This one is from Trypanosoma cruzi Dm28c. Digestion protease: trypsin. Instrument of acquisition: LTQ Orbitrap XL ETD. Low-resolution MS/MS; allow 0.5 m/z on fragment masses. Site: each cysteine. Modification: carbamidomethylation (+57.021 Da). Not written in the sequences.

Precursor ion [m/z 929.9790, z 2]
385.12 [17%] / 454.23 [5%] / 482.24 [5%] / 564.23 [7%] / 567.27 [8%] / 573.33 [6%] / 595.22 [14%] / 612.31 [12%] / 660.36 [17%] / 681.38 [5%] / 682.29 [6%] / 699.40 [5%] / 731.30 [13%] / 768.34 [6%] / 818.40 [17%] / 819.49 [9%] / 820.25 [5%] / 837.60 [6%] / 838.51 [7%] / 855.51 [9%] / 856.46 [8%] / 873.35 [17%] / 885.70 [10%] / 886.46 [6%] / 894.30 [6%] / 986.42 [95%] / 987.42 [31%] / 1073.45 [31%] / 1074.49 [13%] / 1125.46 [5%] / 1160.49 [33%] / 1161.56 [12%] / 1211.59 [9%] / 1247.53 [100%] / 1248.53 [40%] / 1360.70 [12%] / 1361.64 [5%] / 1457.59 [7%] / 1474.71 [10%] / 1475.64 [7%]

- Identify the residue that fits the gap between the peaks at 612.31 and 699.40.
  The observed gap, 87.09, agrees with the residue mass of serine (S), 87.03.

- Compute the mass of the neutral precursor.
  1857.943 Da. Working: subtract the proton mass 1.00728 from the m/z, then multiply by 2.

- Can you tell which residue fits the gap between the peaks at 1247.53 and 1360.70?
  Peak-to-peak difference 113.17; matches leucine or isoleucine (L/I), residue mass 113.08.

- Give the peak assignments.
  573.33 = y(5), 660.36 = y(6), 731.30 = y(7), 818.40 = y(8), 986.42 = y(10), 1073.45 = y(11), 1160.49 = y(12), 1247.53 = y(13), 1360.70 = y(14), 1474.71 = y(15), 612.31 = b(6), 699.40 = b(7), 873.35 = b(9), 482.24 = b(5)-17, 595.22 = b(6)-17, 682.29 = b(7)-17, 768.34 = b(8)-18, 385.12 = b(4) or y(3), 819.49 = y(8)+i, 987.42 = y(10)+i, 1074.49 = y(11)+i, 1161.56 = y(12)+i, 1248.53 = y(13)+i, 1361.64 = y(14)+i, 1475.64 = y(15)+i

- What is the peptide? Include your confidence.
  - LAEANISSSPASASSTPLR (99%)

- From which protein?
  CSD domain-containing protein (TCDM_06757, V5DC73), residues 127 to 145.

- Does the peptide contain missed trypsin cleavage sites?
  The peptide contains none.

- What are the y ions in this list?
  y5, y6, y7, y8, y10, y11, y12, y13, y14 and y15.